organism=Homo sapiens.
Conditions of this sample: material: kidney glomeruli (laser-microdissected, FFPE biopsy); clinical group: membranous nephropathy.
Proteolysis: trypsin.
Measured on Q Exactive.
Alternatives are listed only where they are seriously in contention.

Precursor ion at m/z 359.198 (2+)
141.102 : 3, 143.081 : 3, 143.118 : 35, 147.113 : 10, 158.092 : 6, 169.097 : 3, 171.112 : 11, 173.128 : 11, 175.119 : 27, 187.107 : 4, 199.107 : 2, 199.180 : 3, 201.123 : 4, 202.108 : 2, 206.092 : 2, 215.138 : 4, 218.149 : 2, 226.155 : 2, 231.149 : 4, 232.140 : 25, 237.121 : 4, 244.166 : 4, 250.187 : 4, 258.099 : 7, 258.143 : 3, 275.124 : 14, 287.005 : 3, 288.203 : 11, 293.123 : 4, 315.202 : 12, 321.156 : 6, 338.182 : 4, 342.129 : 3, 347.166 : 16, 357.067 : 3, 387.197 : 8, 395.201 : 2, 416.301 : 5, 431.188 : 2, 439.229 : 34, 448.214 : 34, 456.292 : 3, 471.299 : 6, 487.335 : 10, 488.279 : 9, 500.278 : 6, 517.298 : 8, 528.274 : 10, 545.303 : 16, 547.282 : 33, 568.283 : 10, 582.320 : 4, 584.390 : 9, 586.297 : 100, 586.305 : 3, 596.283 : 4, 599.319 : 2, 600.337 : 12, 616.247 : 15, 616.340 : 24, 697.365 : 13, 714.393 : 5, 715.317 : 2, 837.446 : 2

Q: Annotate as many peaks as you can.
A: 143.118 [a2] | 158.092 [y1-NH3] | 171.112 [b2] | 175.119 [y1] | 232.140 [y2] | 347.166 [y3] | 431.188 [y4-NH3] | 448.214 [y4] | 547.282 [y5]

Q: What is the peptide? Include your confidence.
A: GIVTDGR
Chance of being right: 95%
Lower-ranked matches: none

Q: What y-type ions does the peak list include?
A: y1, y2, y3, y4 and y5.

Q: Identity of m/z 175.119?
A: The ion y1 accounts for m/z 175.119: the last residue (R), charge 1+.

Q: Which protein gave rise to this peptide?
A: Agrin (AGRN, O00468), residues 835 to 841.